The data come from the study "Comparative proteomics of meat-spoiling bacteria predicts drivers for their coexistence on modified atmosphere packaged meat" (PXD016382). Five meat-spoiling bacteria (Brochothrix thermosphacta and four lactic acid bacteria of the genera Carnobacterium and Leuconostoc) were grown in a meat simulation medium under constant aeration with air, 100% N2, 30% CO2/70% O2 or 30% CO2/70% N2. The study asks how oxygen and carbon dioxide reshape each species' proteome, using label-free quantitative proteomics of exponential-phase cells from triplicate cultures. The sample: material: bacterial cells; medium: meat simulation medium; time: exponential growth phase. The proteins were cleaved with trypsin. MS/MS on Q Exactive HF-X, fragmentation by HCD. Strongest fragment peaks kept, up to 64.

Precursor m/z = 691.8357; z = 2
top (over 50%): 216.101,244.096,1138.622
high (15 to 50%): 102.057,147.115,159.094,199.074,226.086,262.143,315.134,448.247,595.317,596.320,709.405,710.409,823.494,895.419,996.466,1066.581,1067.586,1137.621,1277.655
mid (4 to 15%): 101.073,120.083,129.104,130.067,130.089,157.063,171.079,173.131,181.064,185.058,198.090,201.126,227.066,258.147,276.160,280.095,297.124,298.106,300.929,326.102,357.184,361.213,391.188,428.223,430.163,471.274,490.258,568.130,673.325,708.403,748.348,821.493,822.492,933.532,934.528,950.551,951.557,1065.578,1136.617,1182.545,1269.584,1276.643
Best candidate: LSWTFEEVDEK (prob. 99%)
Elemental formula: C63H91N13O22; Precursor error: +12.1 ppm; Intensity explained: 19%; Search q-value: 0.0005
Ions assigned:
E immonium: 102.057
F immonium: 120.083
y1-H2O: 129.104
y1-NH3: 130.089
y1: 147.115
W immonium: 159.094
a2: 173.131
b2: 201.126
y2-H2O: 258.147
y2: 276.160
y3: 391.188
y4: 490.258
y6: 748.348
y7: 895.419
y8: 996.466
y9: 1182.545
y10: 1269.584